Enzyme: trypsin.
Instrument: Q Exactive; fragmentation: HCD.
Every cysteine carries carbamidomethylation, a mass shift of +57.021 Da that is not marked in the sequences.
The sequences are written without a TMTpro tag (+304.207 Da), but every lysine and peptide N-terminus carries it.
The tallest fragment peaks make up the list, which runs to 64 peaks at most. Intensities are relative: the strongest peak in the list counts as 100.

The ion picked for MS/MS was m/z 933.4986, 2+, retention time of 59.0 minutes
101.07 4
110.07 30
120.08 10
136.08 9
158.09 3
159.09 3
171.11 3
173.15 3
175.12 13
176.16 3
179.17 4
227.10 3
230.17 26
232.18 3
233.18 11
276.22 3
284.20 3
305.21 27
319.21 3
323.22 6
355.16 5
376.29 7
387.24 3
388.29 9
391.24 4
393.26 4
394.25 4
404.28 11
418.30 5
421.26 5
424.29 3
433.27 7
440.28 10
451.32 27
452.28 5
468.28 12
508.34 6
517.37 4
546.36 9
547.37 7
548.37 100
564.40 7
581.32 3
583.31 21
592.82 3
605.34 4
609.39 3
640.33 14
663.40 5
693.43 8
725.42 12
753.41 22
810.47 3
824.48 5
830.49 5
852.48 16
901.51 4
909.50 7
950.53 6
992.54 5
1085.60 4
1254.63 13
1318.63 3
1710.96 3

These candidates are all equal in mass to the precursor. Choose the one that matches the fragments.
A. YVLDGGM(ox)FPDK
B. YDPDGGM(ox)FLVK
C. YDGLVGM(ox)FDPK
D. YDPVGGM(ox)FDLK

(C)
Matched ions (b and y): 6 for A, 3 for B, 11 for C and 4 for D.

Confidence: very high, 99%
What each peak is: 120.08 imm(F), 136.08 imm(Y), 171.11 internal-GL, 305.21 cleaved tag, 440.28 a1, 451.32 y1, 468.28 b1, 548.37 y2, 583.31 b2, 640.33 b3, 663.40 y3, 725.42 a4, 753.41 b4, 810.47 y4, 824.48 a5, 852.48 b5, 901.51 precursor-CH4SO(2+), 909.50 b6, 950.53 y6-CH4SO, 992.54 b7-CH4SO, 1254.63 b9-CH4SO, 1318.63 b9